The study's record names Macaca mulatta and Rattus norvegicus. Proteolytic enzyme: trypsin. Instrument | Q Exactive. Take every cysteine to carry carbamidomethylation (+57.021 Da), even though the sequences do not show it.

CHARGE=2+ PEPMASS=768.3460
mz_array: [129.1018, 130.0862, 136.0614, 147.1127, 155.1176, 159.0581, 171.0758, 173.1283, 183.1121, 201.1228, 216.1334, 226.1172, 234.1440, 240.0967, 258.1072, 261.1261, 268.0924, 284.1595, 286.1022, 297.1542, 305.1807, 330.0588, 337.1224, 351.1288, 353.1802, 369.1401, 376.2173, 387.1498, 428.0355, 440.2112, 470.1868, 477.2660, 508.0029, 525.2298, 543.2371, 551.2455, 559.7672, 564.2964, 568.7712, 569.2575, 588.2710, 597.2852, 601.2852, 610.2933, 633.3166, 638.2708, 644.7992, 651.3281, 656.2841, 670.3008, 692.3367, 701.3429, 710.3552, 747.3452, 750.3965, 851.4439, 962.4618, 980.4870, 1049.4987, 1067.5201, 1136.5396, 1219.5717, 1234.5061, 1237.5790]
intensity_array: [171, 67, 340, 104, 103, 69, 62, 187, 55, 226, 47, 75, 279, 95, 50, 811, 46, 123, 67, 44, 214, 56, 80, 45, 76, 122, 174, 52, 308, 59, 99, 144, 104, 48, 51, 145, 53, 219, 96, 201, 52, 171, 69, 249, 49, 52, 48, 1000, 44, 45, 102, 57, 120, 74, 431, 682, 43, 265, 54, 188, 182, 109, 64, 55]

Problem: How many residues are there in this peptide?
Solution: Its length is 15 residues.

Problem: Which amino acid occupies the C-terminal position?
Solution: That is lysine (K).

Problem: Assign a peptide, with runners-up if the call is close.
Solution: LSTS[Phospho]SETVSSTAASK (85%); LSTSS[Phospho]ETVSSTAASK (10%)
These differ only in where the modification sits.

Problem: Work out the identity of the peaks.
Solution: 129.1018 (y1-H2O) | 130.0862 (y1-NH3) | 147.1127 (y1) | 173.1283 (a2) | 183.1121 (b2-H2O) | 201.1228 (b2) | 216.1334 (y2-H2O) | 234.1440 (y2) | 284.1595 (b3-H2O) | 305.1807 (y3) | 376.2173 (y4) | 477.2660 (y5) | 564.2964 (y6) | 568.7712 (y12-H3PO4^2) | 633.3166 (y7-H2O) | 651.3281 (y7) | 750.3965 (y8) | 851.4439 (y9) | 980.4870 (y10) | 1049.4987 (y11-H2O) | 1067.5201 (y11) | 1136.5396 (y12-H3PO4) | 1234.5061 (y12) | 1237.5790 (y13-H3PO4)

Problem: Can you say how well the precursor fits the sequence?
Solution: theoretical_mz=768.3455; error=+0.7 ppm.

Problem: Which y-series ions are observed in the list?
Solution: y1, y2, y3, y4, y5, y6, y7, y8, y9, y10, y11 and y12.

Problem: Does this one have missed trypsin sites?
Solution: None present.

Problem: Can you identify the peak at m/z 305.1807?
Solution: That's y3 at m/z 305.1807, in other words the last 3 residues (ASK), charge 1+.